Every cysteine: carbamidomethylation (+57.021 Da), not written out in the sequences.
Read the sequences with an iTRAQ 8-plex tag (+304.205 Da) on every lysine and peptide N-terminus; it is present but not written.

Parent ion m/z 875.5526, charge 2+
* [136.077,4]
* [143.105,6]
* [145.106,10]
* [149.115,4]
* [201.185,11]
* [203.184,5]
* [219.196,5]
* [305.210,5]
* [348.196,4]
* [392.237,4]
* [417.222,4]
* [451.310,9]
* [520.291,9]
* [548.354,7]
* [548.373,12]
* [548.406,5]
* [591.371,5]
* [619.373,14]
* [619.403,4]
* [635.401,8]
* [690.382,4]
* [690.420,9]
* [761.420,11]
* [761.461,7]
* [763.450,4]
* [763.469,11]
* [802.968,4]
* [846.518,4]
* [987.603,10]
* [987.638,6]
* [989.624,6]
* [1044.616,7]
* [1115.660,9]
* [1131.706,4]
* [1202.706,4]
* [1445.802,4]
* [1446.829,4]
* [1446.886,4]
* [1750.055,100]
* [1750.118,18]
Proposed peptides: {"SQVAALIGASPK": 0.99}
Modifications: only the fixed ones | Chemical formula: C64[13C]14H136N20[15N]2O22 | Theoretical neutral mass: 1749.0610 Da | Precursor error: +16.9 ppm | Matched intensity: 31% | Backbone bonds with an ion: 8 of 11 | From protein: Aminotransferase class V domain-containing protein (Ahy_B05g079754, A0A444ZAT5) | Neutral mass: 1749.091 Da
Peak labels: 305.210 [cleaved tag] | 451.310 [y(1)] | 548.373 [y(2)] | 591.371 [a(3)] | 619.373 [b(3)] | 635.401 [y(3)] | 690.420 [b(4)] | 763.469 [y(5)] | 987.603 [b(7)] | 989.624 [y(7)] | 1044.616 [b(8)] | 1115.660 [b(9)] | 1131.706 [y(9)] | 1202.706 [b(10)]

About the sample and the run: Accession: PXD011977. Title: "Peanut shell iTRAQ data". In terms of species, the sample is from Arachis hypogaea. The digesting enzyme was trypsin. Spectrometer: TripleTOF 5600.